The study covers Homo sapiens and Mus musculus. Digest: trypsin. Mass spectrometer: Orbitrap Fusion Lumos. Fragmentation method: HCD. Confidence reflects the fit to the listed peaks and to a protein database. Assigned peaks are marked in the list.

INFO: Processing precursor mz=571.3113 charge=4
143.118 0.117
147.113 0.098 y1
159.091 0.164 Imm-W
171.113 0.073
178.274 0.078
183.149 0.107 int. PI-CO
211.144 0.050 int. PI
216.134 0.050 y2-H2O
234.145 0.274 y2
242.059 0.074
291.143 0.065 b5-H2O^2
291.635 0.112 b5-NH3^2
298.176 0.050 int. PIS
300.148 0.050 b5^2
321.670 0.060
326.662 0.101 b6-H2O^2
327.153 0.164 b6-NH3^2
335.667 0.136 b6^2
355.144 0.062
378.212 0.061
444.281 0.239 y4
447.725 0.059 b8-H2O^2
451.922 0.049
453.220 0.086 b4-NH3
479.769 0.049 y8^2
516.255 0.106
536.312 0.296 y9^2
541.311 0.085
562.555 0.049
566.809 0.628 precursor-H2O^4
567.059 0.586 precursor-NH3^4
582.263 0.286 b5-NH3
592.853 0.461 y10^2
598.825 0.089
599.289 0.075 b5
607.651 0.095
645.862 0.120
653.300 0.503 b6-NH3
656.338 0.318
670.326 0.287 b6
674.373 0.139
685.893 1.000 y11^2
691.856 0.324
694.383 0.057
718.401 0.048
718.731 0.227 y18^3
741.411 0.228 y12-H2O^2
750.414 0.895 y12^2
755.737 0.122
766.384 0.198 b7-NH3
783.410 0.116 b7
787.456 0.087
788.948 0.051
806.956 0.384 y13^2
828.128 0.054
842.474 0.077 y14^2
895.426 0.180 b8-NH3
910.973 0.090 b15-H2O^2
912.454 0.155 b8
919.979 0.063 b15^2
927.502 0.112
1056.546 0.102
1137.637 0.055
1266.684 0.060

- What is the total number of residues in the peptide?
  19 amino acid residues.

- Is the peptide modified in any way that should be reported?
  None to report.

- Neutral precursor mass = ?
  It comes to 2281.216 Da, via (m/z − 1.00728) × 4.

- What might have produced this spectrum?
  QGRQEALEWLIRETQPISK
Confidence in the match: confident

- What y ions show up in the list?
  y1, y2, y4, y8, y9, y10, y11, y12, y13, y14 and y18.

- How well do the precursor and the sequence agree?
  Referenced to the computed m/z of 571.3117, the error is -0.8 ppm.

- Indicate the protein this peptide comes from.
  Xaa-Pro aminopeptidase 1 (XPNPEP1, Q9NQW7, Homo sapiens), residues 603 to 621.

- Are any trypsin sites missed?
  Missed after R3 and R12; count 2.